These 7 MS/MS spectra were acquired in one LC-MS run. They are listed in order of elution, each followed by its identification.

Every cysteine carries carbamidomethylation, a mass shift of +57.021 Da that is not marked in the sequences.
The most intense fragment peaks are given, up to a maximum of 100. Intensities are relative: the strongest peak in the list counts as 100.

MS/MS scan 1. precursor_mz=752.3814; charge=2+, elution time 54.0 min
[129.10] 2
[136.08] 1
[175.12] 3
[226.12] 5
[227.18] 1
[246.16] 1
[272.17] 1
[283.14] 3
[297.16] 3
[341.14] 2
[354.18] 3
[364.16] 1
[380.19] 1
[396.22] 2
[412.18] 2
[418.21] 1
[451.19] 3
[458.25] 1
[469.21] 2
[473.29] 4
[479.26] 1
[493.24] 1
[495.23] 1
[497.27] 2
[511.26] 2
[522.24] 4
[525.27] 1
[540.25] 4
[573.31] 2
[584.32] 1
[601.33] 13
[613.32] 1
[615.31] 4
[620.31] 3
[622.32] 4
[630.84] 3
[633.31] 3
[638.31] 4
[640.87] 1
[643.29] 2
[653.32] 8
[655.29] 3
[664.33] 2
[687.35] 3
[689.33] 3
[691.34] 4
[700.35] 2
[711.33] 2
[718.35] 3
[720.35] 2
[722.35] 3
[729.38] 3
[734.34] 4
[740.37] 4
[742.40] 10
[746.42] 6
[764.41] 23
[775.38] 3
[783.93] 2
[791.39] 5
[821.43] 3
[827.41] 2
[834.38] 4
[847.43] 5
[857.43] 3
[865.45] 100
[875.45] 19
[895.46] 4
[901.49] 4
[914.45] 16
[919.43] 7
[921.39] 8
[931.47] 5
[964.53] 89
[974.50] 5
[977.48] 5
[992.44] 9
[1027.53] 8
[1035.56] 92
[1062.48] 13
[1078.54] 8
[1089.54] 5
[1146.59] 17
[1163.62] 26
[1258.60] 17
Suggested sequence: DAGPQAVTYQQVAR
How sure: very high
Labelled peaks:
| m/z | ion |
|---|---|
| 136.08 | immonium Y |
| 175.12 | y(1) |
| 226.12 | int. PQ |
| 246.16 | y(2) |
| 283.14 | int. GPQ |
| 297.16 | int. PQA |
| 341.14 | b(4) |
| 354.18 | int. AGPQ |
| 396.22 | int. PQAV |
| 451.19 | b(5)-H2O |
| 469.21 | b(5) |
| 473.29 | y(4) |
| 497.27 | int. PQAVT |
| 522.24 | b(6)-H2O |
| 540.25 | b(6) |
| 573.31 | y(10)-H2O^2 |
| 584.32 | y(5)-NH3 |
| 622.32 | y(11)-NH3^2 |
| 630.84 | y(11)^2 |
| 722.35 | b(8)-H2O |
| 764.41 | y(6) |
| 865.45 | y(7) |
| 964.53 | y(8) |
| 1035.56 | y(9) |
| 1146.59 | y(10)-NH3 |
| 1163.62 | y(10) |
| 1258.60 | b(12) |

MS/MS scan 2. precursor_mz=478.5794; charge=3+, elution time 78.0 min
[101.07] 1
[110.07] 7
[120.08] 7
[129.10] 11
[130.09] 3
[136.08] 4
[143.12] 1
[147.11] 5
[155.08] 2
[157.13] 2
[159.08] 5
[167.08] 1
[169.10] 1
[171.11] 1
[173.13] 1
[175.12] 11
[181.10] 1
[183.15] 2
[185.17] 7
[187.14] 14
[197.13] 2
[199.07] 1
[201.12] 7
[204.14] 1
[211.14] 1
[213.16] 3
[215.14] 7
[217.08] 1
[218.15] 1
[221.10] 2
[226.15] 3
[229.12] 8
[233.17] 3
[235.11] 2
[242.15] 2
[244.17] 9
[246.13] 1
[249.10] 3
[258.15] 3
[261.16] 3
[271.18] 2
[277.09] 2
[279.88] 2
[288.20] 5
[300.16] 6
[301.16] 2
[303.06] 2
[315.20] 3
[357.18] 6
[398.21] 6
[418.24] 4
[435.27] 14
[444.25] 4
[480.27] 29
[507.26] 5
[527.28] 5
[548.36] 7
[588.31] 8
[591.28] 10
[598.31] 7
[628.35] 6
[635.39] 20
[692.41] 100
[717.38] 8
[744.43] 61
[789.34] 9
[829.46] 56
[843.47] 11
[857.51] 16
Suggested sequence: TLVEALDTM[Oxidation]EAPK
How sure: high
Labelled peaks:
| m/z | ion |
|---|---|
| 129.10 | y(1)-H2O |
| 130.09 | y(1)-NH3 |
| 147.11 | y(1) |
| 187.14 | a(2) |
| 197.13 | b(2)-H2O |
| 215.14 | b(2) |
| 226.15 | y(2)-H2O |
| 244.17 | y(2) |
| 315.20 | y(3) |
| 444.25 | y(4) |
| 527.28 | y(5)-CH4SO |
| 591.28 | y(5) |
| 789.34 | y(7)-H2O |
Likely also present: LKGEM[Oxidation]M[Oxidation]DLQHGSLFLR, 4+, precursor 477.49. Ions: y(1) 175.12, y(2) 288.20, y(3) 435.27, y(4) 548.36, y(5) 635.39, y(6) 692.41, y(7) 829.46

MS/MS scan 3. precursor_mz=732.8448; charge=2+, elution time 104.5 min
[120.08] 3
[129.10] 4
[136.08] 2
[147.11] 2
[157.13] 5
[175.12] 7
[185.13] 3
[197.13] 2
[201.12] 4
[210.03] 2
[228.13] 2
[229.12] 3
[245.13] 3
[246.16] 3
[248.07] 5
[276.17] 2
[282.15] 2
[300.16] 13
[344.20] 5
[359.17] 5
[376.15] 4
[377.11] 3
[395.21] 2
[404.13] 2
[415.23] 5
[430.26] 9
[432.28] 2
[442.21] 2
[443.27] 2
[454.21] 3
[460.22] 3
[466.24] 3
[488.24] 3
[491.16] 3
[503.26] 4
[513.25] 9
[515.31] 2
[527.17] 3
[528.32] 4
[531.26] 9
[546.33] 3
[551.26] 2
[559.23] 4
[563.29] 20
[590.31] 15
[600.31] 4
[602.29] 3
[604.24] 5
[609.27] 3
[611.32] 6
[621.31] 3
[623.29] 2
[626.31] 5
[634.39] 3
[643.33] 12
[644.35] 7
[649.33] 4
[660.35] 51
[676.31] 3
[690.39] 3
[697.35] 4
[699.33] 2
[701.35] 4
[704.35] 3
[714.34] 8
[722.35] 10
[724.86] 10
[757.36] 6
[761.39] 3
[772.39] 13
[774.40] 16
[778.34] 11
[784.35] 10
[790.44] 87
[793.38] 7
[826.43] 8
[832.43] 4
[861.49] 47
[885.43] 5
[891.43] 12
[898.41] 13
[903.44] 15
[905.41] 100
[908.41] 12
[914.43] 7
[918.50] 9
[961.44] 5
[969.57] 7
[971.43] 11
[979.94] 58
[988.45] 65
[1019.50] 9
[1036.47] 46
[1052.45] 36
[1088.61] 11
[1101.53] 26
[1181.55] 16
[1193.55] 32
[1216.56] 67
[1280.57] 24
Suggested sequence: AIDLM[Oxidation]DEACAIAR
How sure: very high
Labelled peaks:
| m/z | ion |
|---|---|
| 157.13 | a(2) |
| 175.12 | y(1) |
| 185.13 | b(2) |
| 246.16 | y(2) |
| 282.15 | b(3)-H2O |
| 300.16 | b(3) |
| 590.31 | y(5) |
| 905.41 | y(8) |
| 988.45 | y(9)-CH4SO |
| 1052.45 | y(9) |
| 1101.53 | y(10)-CH4SO |
| 1216.56 | y(11)-CH4SO |
| 1280.57 | y(11) |
Likely also present: SCENLAPFNTALK, 2+, precursor 732.86. Ions: y(1) 147.11, b(2) 248.07, b(3) 377.11, y(4) 432.28, b(4) 491.16, b(5) 604.24, y(7) 790.44, y(8) 861.49, y(10) 1088.61

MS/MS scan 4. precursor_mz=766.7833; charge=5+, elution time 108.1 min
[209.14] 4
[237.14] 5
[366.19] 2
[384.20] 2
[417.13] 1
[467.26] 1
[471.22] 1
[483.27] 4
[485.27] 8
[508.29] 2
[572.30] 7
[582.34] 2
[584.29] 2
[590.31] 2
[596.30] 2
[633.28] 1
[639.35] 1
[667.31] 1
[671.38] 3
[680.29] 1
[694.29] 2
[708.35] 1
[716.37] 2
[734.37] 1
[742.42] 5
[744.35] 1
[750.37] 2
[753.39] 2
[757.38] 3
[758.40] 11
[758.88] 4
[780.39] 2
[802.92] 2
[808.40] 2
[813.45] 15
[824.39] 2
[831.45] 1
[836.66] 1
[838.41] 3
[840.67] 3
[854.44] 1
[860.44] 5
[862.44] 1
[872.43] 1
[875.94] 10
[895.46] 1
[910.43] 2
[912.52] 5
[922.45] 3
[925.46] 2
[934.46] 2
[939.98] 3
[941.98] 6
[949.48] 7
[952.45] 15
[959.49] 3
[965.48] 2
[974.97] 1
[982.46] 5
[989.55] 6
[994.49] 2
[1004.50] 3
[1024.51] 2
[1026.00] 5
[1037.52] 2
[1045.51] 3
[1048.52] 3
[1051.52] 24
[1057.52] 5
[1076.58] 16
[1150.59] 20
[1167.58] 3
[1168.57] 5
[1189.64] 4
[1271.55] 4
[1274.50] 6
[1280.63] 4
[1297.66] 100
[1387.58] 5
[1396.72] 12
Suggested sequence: ADAGGVPQGALEADQLDTLEKPDAVSEKEHPASVEGAK
How sure: high
Labelled peaks:
| m/z | ion |
|---|---|
| 471.22 | b(6) |
| 485.27 | y(5)-H2O |
| 572.30 | y(6)-H2O |
| 584.29 | y(17)^3 |
| 590.31 | y(6) |
| 734.37 | y(14)^2 |
| 758.40 | y(8) |
| 824.39 | b(10) |
| 875.94 | y(17)^2 |
| 895.46 | y(9) |
| 939.98 | y(18)^2 |
| 1004.50 | y(19)^2 |
| 1024.51 | y(10) |
| 1045.51 | y(30)^3 |
| 1048.52 | b(12)-H2O |
| 1280.63 | y(24)-H2O^2 |

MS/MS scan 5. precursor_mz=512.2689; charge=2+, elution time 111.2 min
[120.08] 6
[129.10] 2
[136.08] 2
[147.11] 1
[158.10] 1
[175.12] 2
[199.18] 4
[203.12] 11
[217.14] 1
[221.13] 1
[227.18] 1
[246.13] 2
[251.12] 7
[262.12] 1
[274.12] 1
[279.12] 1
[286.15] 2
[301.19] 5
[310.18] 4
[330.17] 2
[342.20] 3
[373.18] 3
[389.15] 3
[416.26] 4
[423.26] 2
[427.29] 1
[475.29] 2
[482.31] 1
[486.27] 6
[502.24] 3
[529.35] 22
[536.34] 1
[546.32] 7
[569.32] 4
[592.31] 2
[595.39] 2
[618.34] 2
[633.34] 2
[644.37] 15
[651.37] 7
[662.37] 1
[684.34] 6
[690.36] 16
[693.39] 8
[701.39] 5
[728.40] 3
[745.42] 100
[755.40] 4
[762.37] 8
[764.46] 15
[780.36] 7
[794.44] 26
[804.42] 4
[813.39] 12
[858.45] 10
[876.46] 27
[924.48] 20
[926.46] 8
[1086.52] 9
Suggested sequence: FMTDLLQR
How sure: very high
Labelled peaks:
| m/z | ion |
|---|---|
| 120.08 | immonium F |
| 175.12 | y(1) |
| 251.12 | a(2) |
| 279.12 | b(2) |
| 286.15 | y(2)-NH3 |
| 342.20 | int. DLL |
| 416.26 | y(3) |
| 529.35 | y(4) |
| 644.37 | y(5) |
| 728.40 | y(6)-NH3 |
| 745.42 | y(6) |
| 858.45 | y(7)-H2O |
| 876.46 | y(7) |
Likely also present: LLTFASQLK, 2+, precursor 510.81. Ions: y(1) 147.11, b(2) 227.18, y(4) 475.29, y(5) 546.32, y(6) 693.39, y(7) 794.44

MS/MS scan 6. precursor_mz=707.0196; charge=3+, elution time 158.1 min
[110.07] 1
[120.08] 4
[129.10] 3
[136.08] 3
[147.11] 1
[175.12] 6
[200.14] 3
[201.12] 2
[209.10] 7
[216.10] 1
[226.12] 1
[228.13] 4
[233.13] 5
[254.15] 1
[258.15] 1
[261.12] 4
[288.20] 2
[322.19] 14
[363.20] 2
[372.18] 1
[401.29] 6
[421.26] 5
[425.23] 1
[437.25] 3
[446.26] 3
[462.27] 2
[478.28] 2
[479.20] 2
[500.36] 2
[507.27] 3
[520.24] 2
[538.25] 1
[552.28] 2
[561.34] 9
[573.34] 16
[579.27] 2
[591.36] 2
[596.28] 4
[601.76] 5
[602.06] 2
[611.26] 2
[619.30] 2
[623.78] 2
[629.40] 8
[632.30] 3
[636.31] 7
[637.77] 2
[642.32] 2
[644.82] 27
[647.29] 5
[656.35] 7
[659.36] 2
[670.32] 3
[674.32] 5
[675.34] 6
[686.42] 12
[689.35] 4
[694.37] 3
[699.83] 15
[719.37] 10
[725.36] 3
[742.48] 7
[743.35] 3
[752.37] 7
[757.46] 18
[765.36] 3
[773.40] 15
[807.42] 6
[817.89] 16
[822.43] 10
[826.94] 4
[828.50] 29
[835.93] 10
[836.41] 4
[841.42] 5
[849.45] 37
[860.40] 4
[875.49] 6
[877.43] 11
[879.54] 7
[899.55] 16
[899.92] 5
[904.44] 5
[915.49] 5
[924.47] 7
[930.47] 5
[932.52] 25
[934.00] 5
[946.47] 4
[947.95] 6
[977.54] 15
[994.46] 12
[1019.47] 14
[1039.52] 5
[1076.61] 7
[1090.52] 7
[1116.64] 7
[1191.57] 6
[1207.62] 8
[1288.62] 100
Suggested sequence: NKM[Oxidation]EQAATDNTAAALGDLLR
How sure: high
Labelled peaks:
| m/z | ion |
|---|---|
| 175.12 | y(1) |
| 226.12 | b(2)-NH3 |
| 288.20 | y(2) |
| 401.29 | y(3) |
| 573.34 | y(5) |
| 601.76 | b(11)-H2O^2 |
| 637.77 | b(12)-NH3^2 |
| 647.29 | b(5) |
| 686.42 | y(6) |
| 757.46 | y(7) |
| 765.36 | b(15)-NH3^2 |
| 828.50 | y(8) |
| 899.55 | y(9) |

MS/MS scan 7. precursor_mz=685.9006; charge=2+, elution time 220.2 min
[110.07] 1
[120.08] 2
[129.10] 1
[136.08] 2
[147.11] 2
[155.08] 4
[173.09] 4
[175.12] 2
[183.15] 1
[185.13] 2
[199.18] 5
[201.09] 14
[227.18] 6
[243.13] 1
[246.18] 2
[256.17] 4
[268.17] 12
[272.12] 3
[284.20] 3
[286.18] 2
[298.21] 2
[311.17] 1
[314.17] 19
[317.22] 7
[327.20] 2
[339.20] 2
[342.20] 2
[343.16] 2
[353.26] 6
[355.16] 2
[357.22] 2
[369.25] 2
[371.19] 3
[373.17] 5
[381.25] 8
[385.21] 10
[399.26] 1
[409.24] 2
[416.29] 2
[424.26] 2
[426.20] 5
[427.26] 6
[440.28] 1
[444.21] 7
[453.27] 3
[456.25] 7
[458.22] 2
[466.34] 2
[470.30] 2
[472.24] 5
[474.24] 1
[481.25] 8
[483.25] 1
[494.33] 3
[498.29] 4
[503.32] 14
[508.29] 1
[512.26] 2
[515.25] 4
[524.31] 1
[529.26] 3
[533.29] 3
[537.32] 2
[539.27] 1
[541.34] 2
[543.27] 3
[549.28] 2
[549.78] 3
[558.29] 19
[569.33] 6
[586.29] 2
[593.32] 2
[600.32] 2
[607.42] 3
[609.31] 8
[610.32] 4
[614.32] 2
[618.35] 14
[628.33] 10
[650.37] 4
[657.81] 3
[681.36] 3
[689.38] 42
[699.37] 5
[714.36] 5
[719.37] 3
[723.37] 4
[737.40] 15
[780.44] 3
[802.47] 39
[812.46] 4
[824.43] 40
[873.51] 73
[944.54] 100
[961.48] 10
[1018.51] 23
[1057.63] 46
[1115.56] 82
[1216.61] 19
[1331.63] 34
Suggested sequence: AEILAAIADSVAVK
How sure: very high
Labelled peaks:
| m/z | ion |
|---|---|
| 129.10 | y(1)-H2O |
| 147.11 | y(1) |
| 173.09 | a(2) |
| 185.13 | int. LA |
| 199.18 | int. IL-CO |
| 201.09 | b(2) |
| 227.18 | int. IL |
| 243.13 | int. EI |
| 246.18 | y(2) |
| 256.17 | int. LAA |
| 286.18 | a(3) |
| 298.21 | int. ILA |
| 314.17 | b(3) |
| 317.22 | y(3) |
| 327.20 | int. AAIA |
| 357.22 | int. SVAV |
| 369.25 | int. ILAA |
| 371.19 | int. AIAD |
| 373.17 | int. ADSV |
| 399.26 | y(4)-NH3 |
| 409.24 | b(4)-H2O |
| 416.29 | y(4) |
| 427.26 | b(4) |
| 470.30 | a(5) |
| 498.29 | b(5) |
| 503.32 | y(5) |
| 541.34 | a(6) |
| 569.33 | b(6) |
| 618.35 | y(6) |
| 689.38 | y(7) |
| 802.47 | y(8) |
| 873.51 | y(9) |
| 944.54 | y(10) |
| 1057.63 | y(11) |
Likely also present: LPGLLIIDTPGHSSFTNLR, 3+, precursor 684.38. Ions: y(1) 175.12, b(3) 268.17, b(4) 381.25, b(5) 494.33, b(6) 607.42, y(5) 650.37, y(6) 737.40, y(7) 824.43, y(9) 1018.51, y(10) 1115.56, y(11) 1216.61, y(12) 1331.63

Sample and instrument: Organisms in this study: Homo sapiens and Toxoplasma gondii RH. Sample details: strain: RH AP2XII-1 mAID / AP2XI-2 mAID; material: infected human foreskin fibroblast cells; genotype: AP2XII-1 and AP2XI-2 conditional double knockdown (auxin-inducible degron); treatment: indole-3-acetic acid (AP2 depletion); time: 48 h; medium: DMEM with 10% fetal bovine serum. Digestion protease: trypsin. Mass spectrometer: Q Exactive HF.